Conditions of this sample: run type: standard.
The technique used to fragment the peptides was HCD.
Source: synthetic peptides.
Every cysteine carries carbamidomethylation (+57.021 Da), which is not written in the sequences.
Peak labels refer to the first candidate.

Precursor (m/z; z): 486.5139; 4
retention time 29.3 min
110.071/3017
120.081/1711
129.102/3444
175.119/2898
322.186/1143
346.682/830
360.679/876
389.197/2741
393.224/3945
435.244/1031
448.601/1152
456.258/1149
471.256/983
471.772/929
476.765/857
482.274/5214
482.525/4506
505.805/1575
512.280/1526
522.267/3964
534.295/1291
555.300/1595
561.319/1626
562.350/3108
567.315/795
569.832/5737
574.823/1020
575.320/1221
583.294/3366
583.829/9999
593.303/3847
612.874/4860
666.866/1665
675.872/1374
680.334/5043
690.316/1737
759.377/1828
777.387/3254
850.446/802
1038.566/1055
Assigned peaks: 175.119 -> y1 +R | 322.186 -> y2 +F | 393.224 -> y3 +A | 522.267 -> y4 +E | 593.303 -> y5 +A | 680.334 -> y6 +S | 777.387 -> y7 +P | 389.197 -> y7 2+ | 471.256 -> b5 | 435.244 -> b8 2+ +LER | 534.295 -> b10 2+ +TP | 583.829 -> b11 2+ +V | 675.872 -> b13 2+ +PS | 759.377 -> y7-H2O | 850.446 -> y16-H2O 2+ | 567.315 -> b6-NH3 | 476.765 -> b9-H2O 2+ | 574.823 -> b11-H2O 2+ | 575.320 -> b11-NH3 2+ | 666.866 -> b13-H2O 2+ | 120.081 -> imm F
Peptide matches:
1. KPGTSLERTPVPSAEAFR	near certain
Modified residues: none; Theoretical neutral mass: 1942.0272 Da; Share of listed intensity explained: 52%; Cleavages seen: 10 of 17